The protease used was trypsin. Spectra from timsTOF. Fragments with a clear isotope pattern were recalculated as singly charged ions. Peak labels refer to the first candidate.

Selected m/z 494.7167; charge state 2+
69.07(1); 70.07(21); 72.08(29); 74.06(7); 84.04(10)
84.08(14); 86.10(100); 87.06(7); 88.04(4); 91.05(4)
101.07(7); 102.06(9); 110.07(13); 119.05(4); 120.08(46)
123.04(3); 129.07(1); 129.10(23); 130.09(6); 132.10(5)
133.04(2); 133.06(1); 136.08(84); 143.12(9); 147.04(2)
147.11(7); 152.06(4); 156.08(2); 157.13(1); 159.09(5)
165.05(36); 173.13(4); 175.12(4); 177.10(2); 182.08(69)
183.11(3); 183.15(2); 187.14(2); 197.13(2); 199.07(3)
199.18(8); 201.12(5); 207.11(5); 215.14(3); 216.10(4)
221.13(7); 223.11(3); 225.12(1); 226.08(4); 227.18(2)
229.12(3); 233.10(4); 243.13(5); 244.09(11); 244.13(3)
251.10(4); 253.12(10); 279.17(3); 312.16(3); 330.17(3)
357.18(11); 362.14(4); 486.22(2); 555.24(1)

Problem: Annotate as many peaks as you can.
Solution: {"182.08": "y1 +Y", "253.12": "y2 +A", "244.09": "b2 +NE", "357.18": "b3 +L", "226.08": "b2-H2O", "555.24": "b5-H2O", "87.06": "a1", "216.10": "a2", "215.14": "EL-CO internal", "223.11": "SY-CO internal", "225.12": "EL-H2O internal", "243.13": "EL internal", "251.10": "SY internal", "312.16": "LES-H2O internal", "330.17": "LES internal", "84.04": "imm E-H2O", "86.10": "imm L/I", "102.06": "imm E", "136.08": "imm Y"}

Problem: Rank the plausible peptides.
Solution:
  NELESYAY (95%)